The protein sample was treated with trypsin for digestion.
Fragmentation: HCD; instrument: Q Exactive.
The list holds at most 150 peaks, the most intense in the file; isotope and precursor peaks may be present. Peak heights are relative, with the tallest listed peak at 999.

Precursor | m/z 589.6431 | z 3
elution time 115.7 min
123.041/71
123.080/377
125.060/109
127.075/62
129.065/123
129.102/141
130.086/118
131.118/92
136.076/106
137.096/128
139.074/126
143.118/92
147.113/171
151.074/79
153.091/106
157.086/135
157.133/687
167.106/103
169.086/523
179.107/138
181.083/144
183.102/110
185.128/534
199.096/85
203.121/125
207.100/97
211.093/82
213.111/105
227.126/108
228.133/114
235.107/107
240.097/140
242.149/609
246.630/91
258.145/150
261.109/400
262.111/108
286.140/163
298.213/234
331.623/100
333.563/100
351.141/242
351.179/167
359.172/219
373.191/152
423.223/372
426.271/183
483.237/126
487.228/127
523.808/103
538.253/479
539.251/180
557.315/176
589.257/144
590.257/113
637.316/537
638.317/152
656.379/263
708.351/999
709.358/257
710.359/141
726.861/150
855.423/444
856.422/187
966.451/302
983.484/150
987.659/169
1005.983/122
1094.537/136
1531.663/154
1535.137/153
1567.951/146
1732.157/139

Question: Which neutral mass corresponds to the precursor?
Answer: Using (m/z − 1.00728) × 3, the mass is 1765.907 Da.

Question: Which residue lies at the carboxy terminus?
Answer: Lysine, i.e. K.

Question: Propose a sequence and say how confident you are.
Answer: ALLQMVQQFAVDFEK - 99%

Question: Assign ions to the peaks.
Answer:
147.113: y1
423.223: y3
538.253: y4
637.316: y5
708.351: y6
855.423: y7
983.484: y8
185.128: b2
298.213: b3
426.271: b4
557.315: b5
656.379: b6
129.102: y1-H2O
130.086: y1-NH3
258.145: y2-H2O
966.451: y8-NH3
483.237: y8-H2O²⁺
157.133: a2
228.133: int VQ
242.149: int LQ
286.140: int AVD
359.172: int QMV
373.191: int LQM
638.317: y5+i
709.358: y6+i
710.359: y6+2i
856.422: y7+i

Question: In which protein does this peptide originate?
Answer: Dynamin-1 (Dnm1, P39053), residues 328 to 342 (not unique: other genes encoding it, 1).

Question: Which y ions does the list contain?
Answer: y1, y3, y4, y5, y6, y7 and y8.

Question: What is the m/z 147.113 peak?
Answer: Peak at m/z 147.113, assigned y1: the last residue (K), charge 1+.